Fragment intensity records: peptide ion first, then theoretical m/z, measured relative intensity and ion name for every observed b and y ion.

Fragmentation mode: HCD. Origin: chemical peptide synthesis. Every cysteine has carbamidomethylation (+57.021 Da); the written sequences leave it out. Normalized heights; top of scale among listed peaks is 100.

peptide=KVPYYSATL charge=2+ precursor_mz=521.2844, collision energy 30
132.10,71 [y1]
228.17,51 [b2]
233.15,100 [y2]
455.74,13 [b8(2+)]
488.29,7 [b4]
554.28,9 [y5]
651.35,11 [b5]
738.38,16 [b6]
809.42,53 [b7]
814.40,27 [y7]
910.47,33 [b8]

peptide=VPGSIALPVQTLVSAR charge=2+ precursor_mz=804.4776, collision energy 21
175.12,1 [y1]
197.13,3 [b2]
254.15,1 [b3]
333.19,4 [y3]
341.18,5 [b4]
432.26,2 [y4]
454.27,17 [b5]
485.79,2 [y9(2+)]
525.30,17 [b6]
542.33,1 [y10(2+)]
545.34,1 [y5]
638.39,56 [b7]
646.39,2 [y6]
706.42,2 [y14(2+)]
754.94,46 [y15(2+)]
774.45,3 [y7]
834.51,2 [b9]
873.52,1 [y8]
962.57,1 [b10]
970.57,100 [y9]
1083.65,19 [y10]
1154.69,28 [y11]
1176.70,1 [b12]
1267.77,4 [y12]
1275.77,3 [b13]
1354.81,1 [y13]
1411.83,4 [y14]

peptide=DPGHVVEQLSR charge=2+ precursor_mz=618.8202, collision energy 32
175.12,6 [y1]
213.09,3 [b2]
262.15,4 [y2]
270.11,1 [b3]
375.24,3 [y3]
407.17,12 [b4]
484.27,48 [y8(2+)]
503.29,12 [y4]
506.24,8 [b5]
512.78,17 [y9(2+)]
561.31,100 [y10(2+)]
605.30,3 [b6]
632.34,23 [y5]
731.40,78 [y6]
734.35,1 [b7]
830.47,62 [y7]
862.41,1 [b8]
967.53,9 [y8]
1024.55,12 [y9]

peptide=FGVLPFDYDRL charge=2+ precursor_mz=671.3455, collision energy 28
205.10,14 [b2]
288.20,3 [y2]
304.17,72 [b3]
417.25,10 [b4]
463.22,27 [y7(2+)]
519.77,14 [y8(2+)]
566.29,4 [y4]
681.32,3 [y5]
828.39,5 [y6]
925.44,100 [y7]
1038.53,11 [y8]
1194.62,2 [y10]

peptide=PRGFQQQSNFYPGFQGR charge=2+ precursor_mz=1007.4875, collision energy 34
175.12,32 [y1]
232.14,12 [y2]
254.16,30 [b2]
311.18,4 [b3]
360.20,12 [y3]
458.25,7 [b4]
486.24,2 [y8(2+)]
507.27,5 [y4]
522.25,10 [b9(2+)]
564.29,7 [y5]
586.31,13 [b5]
595.79,9 [b10(2+)]
661.34,100 [y6]
714.37,11 [b6]
824.40,29 [y7]
842.43,8 [b7]
929.46,6 [b8]
958.96,12 [y16(2+)]
971.47,23 [y8]
1043.50,14 [b9]
1085.52,15 [y9]
1172.55,34 [y10]
1190.57,20 [b10]
1300.61,25 [y11]
1353.63,66 [b11]
1428.67,17 [y12]
1507.71,6 [b13]
1556.72,10 [y13]
1654.78,9 [b14]
1703.79,6 [y14]
1760.81,39 [y15]

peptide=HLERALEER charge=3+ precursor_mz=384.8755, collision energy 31
175.12,18 [y1]
251.15,11 [b2]
268.65,6 [b4(2+)]
304.16,28 [y2]
360.71,3 [b6(2+)]
380.19,1 [b3]
387.22,12 [y6(2+)]
425.23,5 [b7(2+)]
433.20,12 [y3]
451.74,30 [y7(2+)]
489.75,2 [b8(2+)]
508.28,100 [y8(2+)]
546.29,7 [y4]
617.33,13 [y5]

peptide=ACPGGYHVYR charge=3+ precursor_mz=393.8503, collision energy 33
175.12,32 [y1]
232.08,27 [b2]
287.66,40 [y4(2+)]
338.18,33 [y2]
369.19,9 [y5(2+)]
397.70,14 [y6(2+)]
426.21,46 [y7(2+)]
437.25,49 [y3]
474.74,49 [y8(2+)]
574.31,57 [y4]
737.37,10 [y5]
794.39,27 [y6]
851.42,100 [y7]
948.47,1 [y8]

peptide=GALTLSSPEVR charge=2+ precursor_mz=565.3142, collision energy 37
129.07,6 [b2]
175.12,19 [y1]
242.15,19 [b3]
274.19,38 [y2]
343.20,17 [b4]
403.23,1 [y3]
500.28,23 [y4]
501.28,4 [y9(2+)]
587.31,27 [y5]
674.35,100 [y6]
787.43,48 [y7]
888.48,38 [y8]
1001.56,2 [y9]

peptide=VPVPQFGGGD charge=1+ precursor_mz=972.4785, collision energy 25
452.18,6 [y5]
521.31,6 [b5]
668.38,8 [b6]
677.29,100 [y7]
725.40,3 [b7]
776.36,7 [y8]
782.42,2 [b8]
873.41,7 [y9]

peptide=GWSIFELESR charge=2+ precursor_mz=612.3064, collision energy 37
175.12,19 [y1]
244.11,29 [b2]
262.15,25 [y2]
331.14,13 [b3]
391.19,8 [y3]
444.22,1 [b4]
504.28,21 [y4]
583.80,9 [y9(2+)]
633.32,20 [y5]
780.39,100 [y6]
893.47,13 [y7]
980.50,37 [y8]

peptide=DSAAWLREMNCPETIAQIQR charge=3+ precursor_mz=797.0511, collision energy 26
175.12,22 [y1]
203.07,9 [b2]
274.10,31 [b3]
303.18,20 [y2]
345.14,43 [b4]
415.25,5 [y7(2+)]
416.26,21 [y3]
528.30,96 [y9(2+)]
531.22,24 [b5]
544.32,39 [y4]
587.77,14 [b10(2+)]
608.31,25 [y10(2+)]
615.36,99 [y5]
644.30,11 [b6]
667.78,58 [b11(2+)]
716.31,3 [b12(2+)]
728.44,48 [y6]
780.83,11 [b13(2+)]
800.40,14 [b7]
829.49,65 [y7]
831.36,15 [b14(2+)]
873.42,41 [y14(2+)]
929.45,15 [b8]
929.97,58 [y15(2+)]
958.53,19 [y8]
1023.01,71 [y16(2+)]
1055.58,100 [y9]
1058.52,34 [y17(2+)]
1060.49,24 [b9]
1094.04,12 [y18(2+)]
1174.53,33 [b10]
1215.61,7 [y10]
1334.56,32 [b11]

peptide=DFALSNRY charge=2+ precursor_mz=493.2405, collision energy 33
182.08,6 [y1]
263.10,67 [b2]
334.14,26 [b3]
338.18,2 [y2]
452.23,9 [y3]
539.26,81 [y4]
652.34,70 [y5]
723.38,100 [y6]

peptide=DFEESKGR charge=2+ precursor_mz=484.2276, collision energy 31
175.12,8 [y1]
232.14,12 [y2]
263.10,37 [b2]
288.66,2 [y5(2+)]
353.18,20 [y6(2+)]
360.24,14 [y3]
392.15,15 [b3]
426.71,43 [y7(2+)]
447.27,51 [y4]
521.19,2 [b4]
576.31,83 [y5]
705.35,100 [y6]

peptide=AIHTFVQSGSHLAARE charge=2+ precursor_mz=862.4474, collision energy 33
322.19,88 [b3]
375.20,11 [y3]
423.24,48 [b4]
446.24,23 [y4]
559.32,12 [y5]
570.30,22 [b5]
669.37,26 [b6]
696.38,11 [y6]
701.86,11 [y13(2+)]
770.39,100 [y14(2+)]
783.41,5 [y7]
788.92,5 [b15(2+)]
797.43,10 [b7]
826.93,4 [y15(2+)]
840.43,30 [y8]
927.46,58 [y9]
1055.52,87 [y10]
1154.59,74 [y11]
1165.57,6 [b11]
1301.66,87 [y12]
1402.71,73 [y13]
1539.77,5 [y14]